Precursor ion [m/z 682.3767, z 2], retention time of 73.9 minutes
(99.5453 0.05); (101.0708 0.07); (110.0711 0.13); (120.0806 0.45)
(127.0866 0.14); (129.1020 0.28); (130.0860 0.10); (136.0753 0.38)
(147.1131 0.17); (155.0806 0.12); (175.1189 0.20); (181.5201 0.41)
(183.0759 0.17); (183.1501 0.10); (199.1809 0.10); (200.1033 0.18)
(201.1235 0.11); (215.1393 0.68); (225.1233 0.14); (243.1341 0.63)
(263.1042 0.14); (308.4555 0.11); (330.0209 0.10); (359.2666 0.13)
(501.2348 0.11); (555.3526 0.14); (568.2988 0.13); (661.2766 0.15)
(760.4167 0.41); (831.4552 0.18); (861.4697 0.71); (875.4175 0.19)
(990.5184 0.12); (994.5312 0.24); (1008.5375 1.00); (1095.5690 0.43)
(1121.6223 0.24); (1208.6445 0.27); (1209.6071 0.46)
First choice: ELIFTSNAEVIK
Confidence in the match: secure, 99%
Calculated mass: 1362.7395 Da
Error: -0.5 ppm
Share of listed intensity explained: 51%
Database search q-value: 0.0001
Protein: Myosin-A (O00934)
Location: 520-531
Protein's organism: Toxoplasma gondii
Residues the ladder does not order: E1-L2, S6-E9, V10-I11
Peak identities:
m/z 1008.5375: y9
m/z 861.4697: y8
m/z 215.1393: a2
m/z 243.1341: b2
m/z 120.0806: immonium F
m/z 760.4167: y7
m/z 129.1020: y1-18
m/z 1121.6223: y10
m/z 147.1131: y1
m/z 225.1233: b2-18
m/z 359.2666: y3
m/z 990.5184: y9-18
m/z 130.0860: y1-17

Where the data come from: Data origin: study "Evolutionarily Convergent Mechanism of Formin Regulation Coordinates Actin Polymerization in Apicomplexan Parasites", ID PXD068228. Sample origin: Toxoplasma gondii ME49. Sample conditions: strain: ME49; extract: in-gel tryptic digest. Cleavage enzyme: trypsin. Instrument used: Orbitrap Eclipse.